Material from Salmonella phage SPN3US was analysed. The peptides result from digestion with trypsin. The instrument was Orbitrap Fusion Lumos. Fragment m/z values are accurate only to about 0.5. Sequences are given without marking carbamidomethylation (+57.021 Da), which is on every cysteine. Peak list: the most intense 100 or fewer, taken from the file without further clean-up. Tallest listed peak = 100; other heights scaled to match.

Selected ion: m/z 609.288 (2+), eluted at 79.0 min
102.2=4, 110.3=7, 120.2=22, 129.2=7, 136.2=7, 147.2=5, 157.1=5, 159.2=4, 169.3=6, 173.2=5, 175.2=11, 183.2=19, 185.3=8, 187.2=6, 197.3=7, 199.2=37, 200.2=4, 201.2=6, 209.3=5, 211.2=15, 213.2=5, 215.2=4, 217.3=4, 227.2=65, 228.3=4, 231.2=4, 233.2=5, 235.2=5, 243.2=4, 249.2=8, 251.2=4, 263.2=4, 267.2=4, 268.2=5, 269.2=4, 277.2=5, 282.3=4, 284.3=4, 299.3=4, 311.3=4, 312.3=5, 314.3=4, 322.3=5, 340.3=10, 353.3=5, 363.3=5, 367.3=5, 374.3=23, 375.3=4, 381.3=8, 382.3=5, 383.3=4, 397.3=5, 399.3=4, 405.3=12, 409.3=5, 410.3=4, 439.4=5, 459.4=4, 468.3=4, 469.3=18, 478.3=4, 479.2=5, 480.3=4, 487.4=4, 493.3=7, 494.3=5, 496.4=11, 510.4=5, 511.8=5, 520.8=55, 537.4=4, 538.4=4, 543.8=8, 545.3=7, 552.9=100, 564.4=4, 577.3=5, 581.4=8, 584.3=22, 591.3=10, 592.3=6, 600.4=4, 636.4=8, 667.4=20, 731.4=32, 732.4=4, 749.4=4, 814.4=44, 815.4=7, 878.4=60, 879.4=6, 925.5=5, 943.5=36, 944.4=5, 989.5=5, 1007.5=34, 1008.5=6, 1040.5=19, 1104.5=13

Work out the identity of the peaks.
175.2 y(1) +R, 469.3 y(3) +FM[Oxidation], 584.3 y(4) +D, 731.4 y(5) +F, 878.4 y(6) +F, 1007.5 y(7) +E, 1104.5 y(8) +P, 552.9 y(8)(2+), 211.2 b(2) +IP, 340.3 b(3) +E, 487.4 b(4) +F, 749.4 b(6) +FD, 157.1 y(1)-H2O, 989.5 y(7)-H2O, 183.2 a(2), 120.2 imm F, 732.4 y(5) 13C, 879.4 y(6) 13C, 1008.5 y(7) 13C

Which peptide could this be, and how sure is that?
IPEFFDFM[Oxidation]R, probability 99%

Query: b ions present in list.
b2, b3, b4 and b6.

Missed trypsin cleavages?
Zero missed sites.

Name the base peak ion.
It is y(8)(2+) at m/z 552.9: the last 8 residues (PEFFDFMR), charge 2+.